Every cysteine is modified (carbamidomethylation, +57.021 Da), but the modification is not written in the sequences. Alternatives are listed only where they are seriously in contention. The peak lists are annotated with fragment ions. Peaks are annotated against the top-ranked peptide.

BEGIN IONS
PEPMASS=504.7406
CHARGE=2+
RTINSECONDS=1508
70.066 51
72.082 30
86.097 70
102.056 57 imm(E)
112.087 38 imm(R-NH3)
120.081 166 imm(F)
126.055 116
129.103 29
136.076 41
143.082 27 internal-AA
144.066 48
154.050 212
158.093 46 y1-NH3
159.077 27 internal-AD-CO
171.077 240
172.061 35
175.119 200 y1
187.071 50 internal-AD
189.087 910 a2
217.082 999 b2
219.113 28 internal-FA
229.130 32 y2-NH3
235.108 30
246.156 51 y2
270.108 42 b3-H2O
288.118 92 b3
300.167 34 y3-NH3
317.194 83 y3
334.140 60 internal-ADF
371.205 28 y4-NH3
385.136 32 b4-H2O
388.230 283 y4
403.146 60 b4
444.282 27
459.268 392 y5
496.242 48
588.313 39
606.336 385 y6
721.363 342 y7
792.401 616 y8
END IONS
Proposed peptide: SEADFAAAAR
P(correct): 99%
Elemental formula: C42H65N13O16; Monoisotopic mass: 1007.4672 Da; Explained intensity: 83%; Bonds covered: 8 of 9; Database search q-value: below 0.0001; Source protein: Parvulin-like PPIase (Pden_0899, A1B0G6); Organism: Paracoccus denitrificans; Order taken from the database: S1-E2

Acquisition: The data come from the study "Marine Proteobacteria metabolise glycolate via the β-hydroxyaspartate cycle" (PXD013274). Species sampled: Paracoccus denitrificans PD1222. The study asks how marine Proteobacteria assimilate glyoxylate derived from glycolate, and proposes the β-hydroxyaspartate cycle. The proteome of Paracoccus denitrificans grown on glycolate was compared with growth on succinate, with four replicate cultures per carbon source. Sample conditions: strain: PD1222; material: cells; time: mid-exponential phase; extract: SDS lysate, tryptic peptides (SP3). The protease here was trypsin. Acquisition instrument: Q Exactive.